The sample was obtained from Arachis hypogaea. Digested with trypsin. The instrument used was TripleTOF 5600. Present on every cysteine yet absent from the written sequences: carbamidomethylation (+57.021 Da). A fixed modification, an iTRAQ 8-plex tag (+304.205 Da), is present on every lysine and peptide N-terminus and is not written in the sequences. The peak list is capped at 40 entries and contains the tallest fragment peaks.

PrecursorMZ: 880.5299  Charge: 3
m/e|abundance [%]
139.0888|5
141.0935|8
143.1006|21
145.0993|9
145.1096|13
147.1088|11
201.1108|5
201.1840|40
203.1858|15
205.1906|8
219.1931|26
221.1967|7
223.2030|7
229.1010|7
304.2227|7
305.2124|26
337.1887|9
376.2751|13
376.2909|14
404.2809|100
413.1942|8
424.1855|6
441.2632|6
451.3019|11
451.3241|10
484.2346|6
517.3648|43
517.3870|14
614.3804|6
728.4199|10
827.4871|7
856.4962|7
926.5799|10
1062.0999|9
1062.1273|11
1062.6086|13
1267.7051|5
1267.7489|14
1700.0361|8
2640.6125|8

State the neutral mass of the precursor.
The m/z less the proton mass (1.00728), all multiplied by 3, is 2638.568 Da.

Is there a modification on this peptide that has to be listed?
No modification to report.

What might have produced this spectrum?
#1 VIPGPGDKPMIVVNYK (99%)

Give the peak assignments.
404.2809 b1, 517.3648 b2, 305.2124 tag ion, 376.2909 a1, 1267.7489 y8, 1062.6086 y14++ iso1, 451.3241 y1, 728.4199 y3, 1062.0999 y14++, 1700.0361 y9, 827.4871 y4, 424.1855 internal PGPGD, 614.3804 y2